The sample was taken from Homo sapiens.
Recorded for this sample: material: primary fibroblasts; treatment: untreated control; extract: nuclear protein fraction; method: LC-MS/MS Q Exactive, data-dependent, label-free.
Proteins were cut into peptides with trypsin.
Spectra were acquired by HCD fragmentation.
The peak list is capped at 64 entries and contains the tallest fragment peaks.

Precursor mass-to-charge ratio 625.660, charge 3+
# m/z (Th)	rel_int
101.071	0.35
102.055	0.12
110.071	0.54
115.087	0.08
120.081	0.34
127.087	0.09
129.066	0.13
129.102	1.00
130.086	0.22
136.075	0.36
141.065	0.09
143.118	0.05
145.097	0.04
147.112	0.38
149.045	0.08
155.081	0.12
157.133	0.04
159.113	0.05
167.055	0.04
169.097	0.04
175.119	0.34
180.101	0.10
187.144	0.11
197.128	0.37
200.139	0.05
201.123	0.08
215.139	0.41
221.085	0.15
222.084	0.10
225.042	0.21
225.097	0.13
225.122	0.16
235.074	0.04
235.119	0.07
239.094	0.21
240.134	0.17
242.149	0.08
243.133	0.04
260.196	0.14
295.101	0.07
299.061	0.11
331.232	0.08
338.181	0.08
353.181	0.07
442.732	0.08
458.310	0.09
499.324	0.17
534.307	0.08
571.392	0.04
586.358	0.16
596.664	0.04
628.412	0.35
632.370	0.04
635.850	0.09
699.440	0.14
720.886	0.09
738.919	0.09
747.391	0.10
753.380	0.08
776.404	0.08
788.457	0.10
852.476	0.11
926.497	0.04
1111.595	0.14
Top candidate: ELQSM(+15.99)ADQEKISPAALK, fairly high, 90%
Bond coverage: 8 of 16; From protein: Pyrroline-5-carboxylate reductase 2 (PYCR2, Q96C36); Residues: 267-283; Observed mass: 1873.958 Da
Marked peaks:
mz,ion
147.112,y_1 +K
260.196,y_2 +L
331.232,y_3 +A
499.324,y_5 +PA
586.358,y_6 +S
699.440,y_7 +I
635.850,y_12²⁺
243.133,b_2 +EL
129.102,y_1-H2O
130.086,y_1-NH3
534.307,y_10-NH3²⁺
225.122,b_2-H2O
353.181,b_3-H2O
102.055,a_1
215.139,a_2
240.134,internal-PAA
101.071,immonium Q